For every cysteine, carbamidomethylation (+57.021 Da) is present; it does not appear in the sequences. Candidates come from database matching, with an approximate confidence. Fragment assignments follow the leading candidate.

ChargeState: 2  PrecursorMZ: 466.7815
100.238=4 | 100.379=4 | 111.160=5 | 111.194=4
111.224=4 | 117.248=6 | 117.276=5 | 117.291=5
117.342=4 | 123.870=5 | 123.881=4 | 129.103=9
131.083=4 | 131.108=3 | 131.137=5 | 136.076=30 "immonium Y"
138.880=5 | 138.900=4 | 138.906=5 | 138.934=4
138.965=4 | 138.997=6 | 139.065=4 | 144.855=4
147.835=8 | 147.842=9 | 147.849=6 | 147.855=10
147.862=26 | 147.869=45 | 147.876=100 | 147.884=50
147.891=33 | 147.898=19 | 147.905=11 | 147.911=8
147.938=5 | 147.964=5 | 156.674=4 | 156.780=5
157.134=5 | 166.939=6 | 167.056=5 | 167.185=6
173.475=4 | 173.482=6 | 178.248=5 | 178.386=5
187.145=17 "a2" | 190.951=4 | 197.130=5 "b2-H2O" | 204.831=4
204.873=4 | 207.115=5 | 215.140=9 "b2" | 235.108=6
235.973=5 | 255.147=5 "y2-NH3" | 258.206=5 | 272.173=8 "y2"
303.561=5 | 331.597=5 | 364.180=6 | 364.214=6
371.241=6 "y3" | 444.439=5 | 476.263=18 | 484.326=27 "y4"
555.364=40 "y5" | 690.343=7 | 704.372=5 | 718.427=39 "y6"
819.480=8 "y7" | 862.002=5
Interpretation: LTYAIVPR (0.99)
Modifications: none
Calculated mass: 931.5491 Da
Precursor mass error: -0.7 ppm
Matched intensity: 25%
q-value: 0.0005
Species: Nitratidesulfovibrio vulgaris
Neutral mass: 931.548 Da
Stretches of unproven order: P7-R8

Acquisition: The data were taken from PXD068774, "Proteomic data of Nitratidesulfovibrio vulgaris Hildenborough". Organism of origin: Nitratidesulfovibrio vulgaris str. Hildenborough. Cell pellets freeze-thaw lysed, deoxycholate, DTT/IAA, in-solution trypsin digestion, BSA spike, C18 ziptip desalting; nanoLC C18 120-min gradient, Orbitrap Fusion positive mode, CID MS2 in ion trap, label-free. Sample details: strain: Hildenborough DSM 644; material: whole cell pellet; treatment: no sulfamethoxazole; dose: 0 µM; medium: hydrogen, acetate, sulfate; time: day 31, late stationary phase; extract: tryptic digest of crude extract. Proteolytic enzyme: trypsin. The instrument in this experiment was Orbitrap Fusion; ions were fragmented by HCD.